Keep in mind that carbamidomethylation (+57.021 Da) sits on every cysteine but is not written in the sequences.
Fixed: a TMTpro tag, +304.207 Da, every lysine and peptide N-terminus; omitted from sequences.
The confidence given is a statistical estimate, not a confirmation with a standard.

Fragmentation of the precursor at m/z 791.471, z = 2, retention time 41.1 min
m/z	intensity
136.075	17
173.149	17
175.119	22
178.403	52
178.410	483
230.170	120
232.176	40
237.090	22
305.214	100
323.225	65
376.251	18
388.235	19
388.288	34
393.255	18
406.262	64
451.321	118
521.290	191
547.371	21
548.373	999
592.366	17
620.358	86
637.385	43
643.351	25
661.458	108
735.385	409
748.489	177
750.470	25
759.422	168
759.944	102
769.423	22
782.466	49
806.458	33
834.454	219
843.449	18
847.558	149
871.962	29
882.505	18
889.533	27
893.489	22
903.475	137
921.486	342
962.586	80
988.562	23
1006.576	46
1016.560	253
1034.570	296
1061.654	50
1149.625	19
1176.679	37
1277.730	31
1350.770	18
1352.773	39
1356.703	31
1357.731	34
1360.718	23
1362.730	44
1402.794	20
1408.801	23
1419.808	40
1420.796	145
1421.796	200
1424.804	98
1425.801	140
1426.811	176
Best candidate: TDVDVSLPK (confident)
Molecular formula: C58[13C]14H122N12[15N]4O22 | Calculated mass: 1580.9271 Da | Bonds covered: 8 of 8 | Protein match: Neuroblast differentiation-associated protein AHNAK (AHNAK, Q09666) | Protein's organism: Homo sapiens
Peaks accounted for: {"305.214": "whole tag", "406.262": "b1", "451.321": "y1", "521.290": "b2", "548.373": "y2", "592.366": "a3", "620.358": "b3", "661.458": "y3", "735.385": "b4", "748.489": "y4", "782.466": "p-H2O²⁺", "806.458": "a5", "834.454": "b5", "847.558": "y5", "893.489": "a6", "903.475": "b6-H2O", "921.486": "b6", "962.586": "y6", "1006.576": "a7", "1016.560": "b7-H2O", "1034.570": "b7", "1061.654": "y7", "1176.679": "y8"}

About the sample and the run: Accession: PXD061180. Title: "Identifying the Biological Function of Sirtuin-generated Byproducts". The sample derives from Homo sapiens. The sample: strain: HCT116; material: cell lysate; extract: soluble fraction after 48-58 °C heat gradient; multiplexed treatments: water control, O-acetyl-ADP-ribose, ADP-ribose, nicotinamide, NAD, AMP (1 mM each). The protease used was trypsin. These are HCD spectra acquired on Orbitrap Fusion Lumos.